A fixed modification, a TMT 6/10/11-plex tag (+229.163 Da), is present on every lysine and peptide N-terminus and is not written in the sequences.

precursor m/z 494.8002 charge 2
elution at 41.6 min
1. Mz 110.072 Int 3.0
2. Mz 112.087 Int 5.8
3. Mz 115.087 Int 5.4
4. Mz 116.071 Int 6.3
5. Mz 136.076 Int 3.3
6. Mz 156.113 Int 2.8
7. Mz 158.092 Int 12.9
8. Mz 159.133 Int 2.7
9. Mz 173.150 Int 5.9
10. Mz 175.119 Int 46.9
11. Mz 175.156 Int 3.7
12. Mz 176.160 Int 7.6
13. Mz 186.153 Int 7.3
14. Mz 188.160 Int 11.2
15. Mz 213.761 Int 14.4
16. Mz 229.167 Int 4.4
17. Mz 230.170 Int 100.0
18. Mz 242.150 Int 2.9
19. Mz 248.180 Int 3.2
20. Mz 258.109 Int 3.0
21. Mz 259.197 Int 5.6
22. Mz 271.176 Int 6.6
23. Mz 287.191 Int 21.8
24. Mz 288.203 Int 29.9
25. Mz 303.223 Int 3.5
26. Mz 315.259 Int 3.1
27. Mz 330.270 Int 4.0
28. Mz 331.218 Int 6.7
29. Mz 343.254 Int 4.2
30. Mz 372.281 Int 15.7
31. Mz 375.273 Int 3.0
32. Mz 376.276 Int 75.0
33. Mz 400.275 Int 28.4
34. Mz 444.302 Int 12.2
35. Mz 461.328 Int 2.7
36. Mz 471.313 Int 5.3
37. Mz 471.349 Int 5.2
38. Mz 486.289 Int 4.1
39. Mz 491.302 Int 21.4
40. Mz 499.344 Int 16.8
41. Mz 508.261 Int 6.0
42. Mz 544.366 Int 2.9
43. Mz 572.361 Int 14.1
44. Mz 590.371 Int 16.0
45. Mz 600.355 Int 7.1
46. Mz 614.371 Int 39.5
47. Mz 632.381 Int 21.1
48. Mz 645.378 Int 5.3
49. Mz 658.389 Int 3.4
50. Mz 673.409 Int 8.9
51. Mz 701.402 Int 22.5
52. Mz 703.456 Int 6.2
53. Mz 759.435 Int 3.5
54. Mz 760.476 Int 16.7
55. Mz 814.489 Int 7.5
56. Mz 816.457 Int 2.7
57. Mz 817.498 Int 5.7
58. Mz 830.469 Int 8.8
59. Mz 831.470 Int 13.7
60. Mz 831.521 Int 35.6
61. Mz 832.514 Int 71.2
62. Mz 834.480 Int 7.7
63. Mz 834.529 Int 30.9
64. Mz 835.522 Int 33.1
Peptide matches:
1. GLVDSLR 99%
PTMs: only the fixed ones; Formula: C40[13C]4H78N11[15N]O13; Theoretical neutral mass: 987.5916 Da; Source protein: SEC24 homolog C, COPII coat complex component (SEC24C, F6XTW3); Position in protein: 1059-1065; Taxon: Equus caballus; Observed mass: 987.586 Da; Residues the ladder does not order: none
Ions assigned:
ion	m/z
imm. R-NH3	112.087
y1-NH3	158.092
y1	175.119
tag ion	230.170
a1	259.197
y2-NH3	271.176
b1	287.191
y2	288.203
a2	372.281
b2	400.275
a3	471.349
parent-NH3++	486.289
b3	499.344
b4	614.371
a5	673.409
b5	701.402
b6	814.489

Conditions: organism=Equus caballus. Sample details: strain: Warmblood; material: gluteus medius muscle; mixed groups: myofibrillar myopathy and control horses in one TMT10 set; extract: RIPA buffer protein extract, tryptic peptides. Proteins were cut into peptides with trypsin. Source instrument: Q Exactive HF.